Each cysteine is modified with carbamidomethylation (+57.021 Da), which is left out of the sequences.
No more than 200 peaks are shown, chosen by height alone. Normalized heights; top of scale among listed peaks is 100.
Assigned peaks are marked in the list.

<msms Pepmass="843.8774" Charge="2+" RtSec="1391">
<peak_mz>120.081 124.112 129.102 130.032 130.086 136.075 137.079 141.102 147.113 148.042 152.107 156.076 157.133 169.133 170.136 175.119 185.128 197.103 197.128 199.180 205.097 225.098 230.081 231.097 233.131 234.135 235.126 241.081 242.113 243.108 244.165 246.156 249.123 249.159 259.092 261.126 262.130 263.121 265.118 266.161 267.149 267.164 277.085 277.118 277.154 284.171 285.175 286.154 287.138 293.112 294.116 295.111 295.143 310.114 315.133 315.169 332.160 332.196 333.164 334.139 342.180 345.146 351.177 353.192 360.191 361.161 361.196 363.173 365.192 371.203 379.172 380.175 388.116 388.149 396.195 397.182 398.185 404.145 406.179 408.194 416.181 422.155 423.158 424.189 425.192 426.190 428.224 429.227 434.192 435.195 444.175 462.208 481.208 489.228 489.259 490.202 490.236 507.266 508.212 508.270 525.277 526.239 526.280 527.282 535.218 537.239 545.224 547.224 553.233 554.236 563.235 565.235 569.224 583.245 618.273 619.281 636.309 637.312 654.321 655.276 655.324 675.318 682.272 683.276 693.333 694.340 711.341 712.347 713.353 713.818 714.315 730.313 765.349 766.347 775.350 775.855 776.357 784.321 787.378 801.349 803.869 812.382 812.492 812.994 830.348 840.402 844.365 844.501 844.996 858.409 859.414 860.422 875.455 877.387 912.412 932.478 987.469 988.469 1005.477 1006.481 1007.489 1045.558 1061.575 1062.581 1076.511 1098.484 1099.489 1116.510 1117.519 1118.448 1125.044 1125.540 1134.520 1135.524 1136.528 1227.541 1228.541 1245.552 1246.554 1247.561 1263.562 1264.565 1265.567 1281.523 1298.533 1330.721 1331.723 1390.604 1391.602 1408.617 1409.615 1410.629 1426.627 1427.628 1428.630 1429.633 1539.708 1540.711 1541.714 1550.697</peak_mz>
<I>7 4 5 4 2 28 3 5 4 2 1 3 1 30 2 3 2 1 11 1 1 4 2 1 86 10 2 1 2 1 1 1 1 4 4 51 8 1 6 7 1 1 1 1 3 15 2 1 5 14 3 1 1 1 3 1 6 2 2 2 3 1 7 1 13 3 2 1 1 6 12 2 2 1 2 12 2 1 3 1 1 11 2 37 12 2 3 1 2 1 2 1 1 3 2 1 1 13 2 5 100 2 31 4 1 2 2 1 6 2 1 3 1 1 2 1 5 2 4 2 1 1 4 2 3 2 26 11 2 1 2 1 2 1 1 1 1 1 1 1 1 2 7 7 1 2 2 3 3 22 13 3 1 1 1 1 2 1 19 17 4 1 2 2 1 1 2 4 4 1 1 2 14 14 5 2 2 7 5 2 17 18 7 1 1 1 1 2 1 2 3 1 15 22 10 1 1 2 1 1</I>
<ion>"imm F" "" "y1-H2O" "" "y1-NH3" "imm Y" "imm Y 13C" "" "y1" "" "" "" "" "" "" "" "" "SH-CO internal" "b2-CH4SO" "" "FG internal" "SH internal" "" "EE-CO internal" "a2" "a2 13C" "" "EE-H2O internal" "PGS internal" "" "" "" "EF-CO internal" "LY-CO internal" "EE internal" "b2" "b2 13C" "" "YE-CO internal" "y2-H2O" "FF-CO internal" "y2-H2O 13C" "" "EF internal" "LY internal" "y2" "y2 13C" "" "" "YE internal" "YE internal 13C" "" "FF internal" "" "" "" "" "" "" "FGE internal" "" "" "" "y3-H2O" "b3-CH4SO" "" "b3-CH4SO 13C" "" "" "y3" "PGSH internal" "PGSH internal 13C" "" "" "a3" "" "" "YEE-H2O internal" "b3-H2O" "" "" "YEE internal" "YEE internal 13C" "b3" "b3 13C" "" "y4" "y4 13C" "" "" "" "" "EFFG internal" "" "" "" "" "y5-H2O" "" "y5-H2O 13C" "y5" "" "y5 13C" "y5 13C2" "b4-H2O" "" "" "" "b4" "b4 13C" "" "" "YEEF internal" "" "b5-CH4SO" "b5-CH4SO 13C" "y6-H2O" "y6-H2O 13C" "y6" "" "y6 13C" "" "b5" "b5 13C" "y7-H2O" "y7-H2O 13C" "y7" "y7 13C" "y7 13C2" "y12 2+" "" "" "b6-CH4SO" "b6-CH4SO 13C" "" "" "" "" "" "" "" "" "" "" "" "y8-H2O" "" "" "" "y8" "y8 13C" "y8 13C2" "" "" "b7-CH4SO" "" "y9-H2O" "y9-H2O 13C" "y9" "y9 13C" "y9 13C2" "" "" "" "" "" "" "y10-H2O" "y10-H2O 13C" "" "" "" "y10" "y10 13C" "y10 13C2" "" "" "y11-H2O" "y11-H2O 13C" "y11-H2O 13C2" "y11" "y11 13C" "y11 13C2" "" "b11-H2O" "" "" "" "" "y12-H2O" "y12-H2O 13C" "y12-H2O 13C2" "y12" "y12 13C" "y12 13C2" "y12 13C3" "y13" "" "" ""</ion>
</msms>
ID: M(+15.99)LYEEFFGEPGSHK [confident]
Chemical formula: C77H107N17O24S
Precursor mass error: +0.4 ppm
Explained intensity: 79%
Cleavages seen: 13 of 13
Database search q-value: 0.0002
Source protein: Hydrogenase, Fe-only (Cthe_0342, A3DCA1)
Taxon: Acetivibrio thermocellus
Observed mass: 1685.740 Da

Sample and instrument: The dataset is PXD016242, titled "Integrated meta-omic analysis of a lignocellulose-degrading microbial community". Sample conditions: organism: SEM1b microbial consortium (Ruminiclostridium thermocellum, Coprothermobacter proteolyticus, Methanothermobacter thermautotrophicus and others); material: cells from culture; medium: spruce cellulose medium; time: 13 h. Digest: trypsin. Instrument = Q Exactive; fragmentation = HCD.